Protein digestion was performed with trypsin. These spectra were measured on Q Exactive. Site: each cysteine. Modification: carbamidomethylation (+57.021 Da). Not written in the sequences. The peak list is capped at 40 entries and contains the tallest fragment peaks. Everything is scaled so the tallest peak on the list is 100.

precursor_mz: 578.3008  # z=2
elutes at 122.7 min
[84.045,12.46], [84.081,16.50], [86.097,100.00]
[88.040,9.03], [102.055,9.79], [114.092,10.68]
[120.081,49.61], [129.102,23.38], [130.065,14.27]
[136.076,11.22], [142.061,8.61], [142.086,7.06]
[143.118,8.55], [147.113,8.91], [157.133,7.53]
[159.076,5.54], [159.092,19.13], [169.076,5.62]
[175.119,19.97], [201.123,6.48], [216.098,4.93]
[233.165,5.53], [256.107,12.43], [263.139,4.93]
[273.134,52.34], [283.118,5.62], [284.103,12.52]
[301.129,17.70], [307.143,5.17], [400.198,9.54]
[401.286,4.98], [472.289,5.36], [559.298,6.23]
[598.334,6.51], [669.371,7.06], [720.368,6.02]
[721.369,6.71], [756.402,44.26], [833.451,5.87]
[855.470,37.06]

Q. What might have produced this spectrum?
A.
1) NWVSAFLYR | 99%

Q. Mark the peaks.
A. 175.119 y(1); 598.334 y(4); 669.371 y(5); 756.402 y(6); 855.470 y(7); 301.129 b(2); 400.198 b(3); 283.118 b(2)-H2O; 284.103 b(2)-NH3; 273.134 a(2); 159.076 SA internal; 86.097 imm. L/I; 120.081 imm. F; 136.076 imm. Y; 159.092 imm. W